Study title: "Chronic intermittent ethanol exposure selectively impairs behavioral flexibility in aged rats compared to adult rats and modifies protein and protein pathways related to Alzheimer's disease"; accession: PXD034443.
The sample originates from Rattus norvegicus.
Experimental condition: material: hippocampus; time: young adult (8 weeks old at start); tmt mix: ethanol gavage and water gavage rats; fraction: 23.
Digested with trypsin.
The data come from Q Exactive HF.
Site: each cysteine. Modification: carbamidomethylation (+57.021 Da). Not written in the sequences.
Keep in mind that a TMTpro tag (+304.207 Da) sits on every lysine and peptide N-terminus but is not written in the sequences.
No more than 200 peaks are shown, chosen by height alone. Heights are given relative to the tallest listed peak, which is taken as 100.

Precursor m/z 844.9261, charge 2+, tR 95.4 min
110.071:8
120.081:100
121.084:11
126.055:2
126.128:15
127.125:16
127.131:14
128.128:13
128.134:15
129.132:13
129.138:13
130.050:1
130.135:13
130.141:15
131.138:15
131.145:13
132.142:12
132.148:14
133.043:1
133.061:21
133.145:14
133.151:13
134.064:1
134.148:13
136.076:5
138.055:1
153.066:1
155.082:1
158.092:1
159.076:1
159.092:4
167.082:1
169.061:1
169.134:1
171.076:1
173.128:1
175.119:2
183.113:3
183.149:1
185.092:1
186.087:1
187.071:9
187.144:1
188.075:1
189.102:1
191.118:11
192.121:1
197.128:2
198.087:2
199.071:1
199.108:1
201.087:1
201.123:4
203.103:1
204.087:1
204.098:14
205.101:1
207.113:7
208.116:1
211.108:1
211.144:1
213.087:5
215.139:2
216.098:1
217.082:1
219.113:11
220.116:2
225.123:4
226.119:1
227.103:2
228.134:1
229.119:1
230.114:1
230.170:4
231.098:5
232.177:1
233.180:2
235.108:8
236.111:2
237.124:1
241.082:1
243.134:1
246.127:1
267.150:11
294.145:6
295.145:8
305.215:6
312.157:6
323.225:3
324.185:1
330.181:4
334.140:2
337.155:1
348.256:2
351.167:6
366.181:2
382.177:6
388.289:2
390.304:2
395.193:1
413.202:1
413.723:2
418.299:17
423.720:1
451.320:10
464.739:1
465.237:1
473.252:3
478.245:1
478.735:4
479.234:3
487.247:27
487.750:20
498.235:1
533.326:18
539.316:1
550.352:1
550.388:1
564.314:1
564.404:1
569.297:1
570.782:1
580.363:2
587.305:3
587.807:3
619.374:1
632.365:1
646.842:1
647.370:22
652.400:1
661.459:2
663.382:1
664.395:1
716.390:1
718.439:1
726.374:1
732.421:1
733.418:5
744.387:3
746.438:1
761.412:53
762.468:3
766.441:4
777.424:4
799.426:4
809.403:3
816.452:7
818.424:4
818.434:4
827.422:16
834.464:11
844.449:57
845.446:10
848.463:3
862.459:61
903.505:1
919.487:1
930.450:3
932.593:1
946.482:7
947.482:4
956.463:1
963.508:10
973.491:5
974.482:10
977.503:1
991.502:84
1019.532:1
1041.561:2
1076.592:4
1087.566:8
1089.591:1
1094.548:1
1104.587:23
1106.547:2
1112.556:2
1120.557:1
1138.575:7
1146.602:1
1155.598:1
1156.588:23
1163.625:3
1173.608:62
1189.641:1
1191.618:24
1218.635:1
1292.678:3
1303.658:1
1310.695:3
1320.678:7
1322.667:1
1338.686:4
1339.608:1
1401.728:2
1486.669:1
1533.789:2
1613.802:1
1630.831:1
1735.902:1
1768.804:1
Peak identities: 204.098: y2 +AN, 351.167: y3 +F, 498.235: y4 +F, 418.299: b1 +L, 533.326: b2 +D, 647.370: b3 +N, 761.412: b4 +N, 862.459: b5 +T, 991.502: b6 +E, 1104.587: b7 +L, 1191.618: b8 +S, 1338.686: b9 +F, 186.087: y2-H2O, 187.071: y2-NH3, 334.140: y3-NH3, 744.387: b4-NH3, 973.491: b6-H2O, 974.482: b6-NH3, 1087.566: b7-NH3, 1173.608: b8-H2O, 1320.678: b9-H2O, 390.304: a1, 619.374: a3, 733.418: a4, 834.464: a5, 963.508: a6, 1076.592: a7, 1163.625: a8, 1310.695: a9, 173.128: internal LS-CO, 183.113: internal LS-H2O, 191.118: internal FA-CO, 198.087: internal NT-H2O, 201.123: internal LS, 203.103: internal TE-CO, 207.113: internal SF-CO, 213.087: internal TE-H2O, 215.139: internal EL-CO, 216.098: internal NT, 219.113: internal FA, 225.123: internal EL-H2O, 231.098: internal TE, 235.108: internal SF, 243.134: internal EL, 267.150: internal FF-CO, 295.145: internal FF, 366.181: internal FFA, 382.177: internal SFF, 120.081: immonium F, 305.215: whole tag, 126.128: reporter, 127.125: reporter, 127.131: reporter, 128.128: reporter, 128.134: reporter, 129.132: reporter, 129.138: reporter, 130.135: reporter, 130.141: reporter, 131.138: reporter, 131.145: reporter, 132.142: reporter, 132.148: reporter, 133.145: reporter, 133.151: reporter, 134.148: reporter, 121.084: immonium F isotope, 188.075: y2-NH3 isotope, 192.121: internal FA-CO isotope, 205.101: y2 isotope, 208.116: internal SF-CO isotope, 220.116: internal FA isotope, 236.111: internal SF isotope
Candidates, best first:
* LDNNTELSFFAN - 99%
Elemental formula: C69[13C]7H114N16[15N]2O25; Cleavages seen: 10 of 11; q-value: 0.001; Source protein: Isocitrate dehydrogenase [NADP] cytoplasmic (Idh1, P41562); Residues: 346-357; Precursor neutral mass: 1687.838 Da; Stretches of unproven order: A11-N12